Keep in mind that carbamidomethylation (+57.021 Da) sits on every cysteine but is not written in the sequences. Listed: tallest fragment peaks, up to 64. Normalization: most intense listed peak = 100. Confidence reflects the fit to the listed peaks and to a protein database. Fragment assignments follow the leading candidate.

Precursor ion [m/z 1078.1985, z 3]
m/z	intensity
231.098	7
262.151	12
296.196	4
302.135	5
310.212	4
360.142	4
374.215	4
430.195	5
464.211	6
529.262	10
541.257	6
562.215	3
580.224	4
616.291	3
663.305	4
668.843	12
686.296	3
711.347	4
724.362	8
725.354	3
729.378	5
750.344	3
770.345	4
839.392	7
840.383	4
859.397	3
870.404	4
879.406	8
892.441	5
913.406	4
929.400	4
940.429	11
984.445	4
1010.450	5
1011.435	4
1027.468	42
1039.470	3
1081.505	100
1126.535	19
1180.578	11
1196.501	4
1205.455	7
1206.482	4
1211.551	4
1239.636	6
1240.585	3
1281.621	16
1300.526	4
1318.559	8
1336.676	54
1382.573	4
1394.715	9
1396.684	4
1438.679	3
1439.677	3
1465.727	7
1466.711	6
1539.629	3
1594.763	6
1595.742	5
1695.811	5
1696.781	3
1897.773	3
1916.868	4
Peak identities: 374.22 y3 +AQR | 750.34 y6 +FND | 913.41 y7 +Y | 984.45 y8 +A | 1081.51 y9 +P | 541.26 y9(2+) | 1180.58 y10 +V | 1281.62 y11 +T | 1394.72 y12 +I | 430.20 b4 | 529.26 b5 +V | 616.29 b6 +S | 729.38 b7 +L | 892.44 b8 +Y | 1039.47 b9 +M(+15.99) | 1438.68 b13 | 302.14 int DVS | 1439.68 b13 M+1
Best hit: LSNDVSLYM(+15.99)GQTITEAVITVPAYFNDAQR [almost certain]
Chemical formula: C142H222N36O48S
Explained intensity: 37%
Bonds covered: 15 of 28
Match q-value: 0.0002
Protein match: Chaperone protein DnaK (dnaK, D1J774)
Species: Ectocarpus siliculosus

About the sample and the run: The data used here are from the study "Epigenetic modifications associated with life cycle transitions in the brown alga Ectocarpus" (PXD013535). organism=Ectocarpus siliculosus. Sample details: strain: Ec32; material: histones from isolated nuclei; extract: acid-extracted histones, SDS-PAGE gel band, protease digest. Protease used: trypsin. Acquisition: HCD on Q Exactive HF-X.